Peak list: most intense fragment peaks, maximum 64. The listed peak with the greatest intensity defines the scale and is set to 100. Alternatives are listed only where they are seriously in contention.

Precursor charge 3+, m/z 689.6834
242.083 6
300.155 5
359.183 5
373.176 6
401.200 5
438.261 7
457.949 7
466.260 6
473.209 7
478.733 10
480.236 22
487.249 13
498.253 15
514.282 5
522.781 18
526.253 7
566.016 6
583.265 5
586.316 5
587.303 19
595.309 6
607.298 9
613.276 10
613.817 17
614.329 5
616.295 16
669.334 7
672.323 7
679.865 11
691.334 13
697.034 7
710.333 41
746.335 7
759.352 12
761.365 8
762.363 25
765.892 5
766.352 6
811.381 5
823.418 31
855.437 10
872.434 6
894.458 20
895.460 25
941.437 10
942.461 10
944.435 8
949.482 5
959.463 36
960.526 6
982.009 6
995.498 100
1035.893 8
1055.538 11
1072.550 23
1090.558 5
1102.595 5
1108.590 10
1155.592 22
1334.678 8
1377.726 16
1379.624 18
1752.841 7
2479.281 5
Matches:
- SLSAQEEK[hydroxyisobutyryl]ITALDEFATK: probable
Molecular formula: C90H147N21O34
Mass error: -6.6 ppm
Intensity explained: 53%
Bonds covered: 9 of 17
What each peak is:
y9+ 995.498
y6+ 710.333
b8+ 959.463
y7+ 823.418
b9+ 1072.550
b10-H2O+ 1155.592
b8++ 480.236
y8+ 894.458
b10++ 587.303
b11-H2O++ 613.817
b6+ 616.295
y9++ 498.253
b5+ 487.249
b9-NH3+ 1055.538
y10+ 1108.590
y17-NH3++ 982.009
y4+ 466.260
y5+ 595.309
internal-TALD 401.200
y10-H2O+ 1090.558
internal-ALD 300.155

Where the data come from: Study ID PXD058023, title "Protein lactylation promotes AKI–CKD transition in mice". The analysed material came from Mus musculus. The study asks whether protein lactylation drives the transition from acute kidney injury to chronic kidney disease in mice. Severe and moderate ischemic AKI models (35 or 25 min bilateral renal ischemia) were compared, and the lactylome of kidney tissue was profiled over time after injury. Digestion: trypsin. Mass spectrometer used: timsTOF Pro. Fragment peaks have been charge-reduced to 1+ wherever their charge could be determined.